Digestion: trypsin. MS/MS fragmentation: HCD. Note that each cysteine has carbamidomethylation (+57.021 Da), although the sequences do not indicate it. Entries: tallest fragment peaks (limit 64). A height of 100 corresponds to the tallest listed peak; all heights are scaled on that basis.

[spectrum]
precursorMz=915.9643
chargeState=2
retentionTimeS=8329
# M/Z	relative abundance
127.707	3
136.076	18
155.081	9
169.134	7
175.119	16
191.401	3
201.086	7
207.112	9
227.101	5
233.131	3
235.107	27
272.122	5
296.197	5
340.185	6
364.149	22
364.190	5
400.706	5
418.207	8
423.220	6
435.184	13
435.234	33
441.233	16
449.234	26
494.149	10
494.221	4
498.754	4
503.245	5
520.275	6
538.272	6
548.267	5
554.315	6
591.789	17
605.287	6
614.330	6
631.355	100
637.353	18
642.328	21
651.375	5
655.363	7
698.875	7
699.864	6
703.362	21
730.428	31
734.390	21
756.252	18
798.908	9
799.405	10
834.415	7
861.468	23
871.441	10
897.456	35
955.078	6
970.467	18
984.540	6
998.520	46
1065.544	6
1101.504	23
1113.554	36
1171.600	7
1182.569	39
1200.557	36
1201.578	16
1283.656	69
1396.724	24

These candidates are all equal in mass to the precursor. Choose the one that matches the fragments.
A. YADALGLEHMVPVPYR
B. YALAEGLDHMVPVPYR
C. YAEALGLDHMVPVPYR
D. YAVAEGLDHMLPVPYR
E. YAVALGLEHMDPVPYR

YAEALGLDHMVPVPYR, candidate C.

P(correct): 0.99
Identified fragments: y1 (175.119), y3 (435.234), y5 (631.355), y6 (730.428), y7 (861.468), y8 (998.520), y9 (1113.554), y11 (1283.656), y11^2 (642.328), y12 (1396.724), y12^2 (698.875), y13^2 (734.390), y14^2 (798.908), b2 (235.107), b3 (364.149), b4 (435.184), b5 (548.267), b6 (605.287), b9 (970.467), b10 (1101.504), b11 (1200.557), y3-17 (418.207), y5-17 (614.330), b11-18 (1182.569), b11-18^2 (591.789), a2 (207.112), a5 (520.275), internal AE (201.086), internal AEA (272.122), internal VPV (296.197), imm Y (136.076), y14^2 isotope (799.405)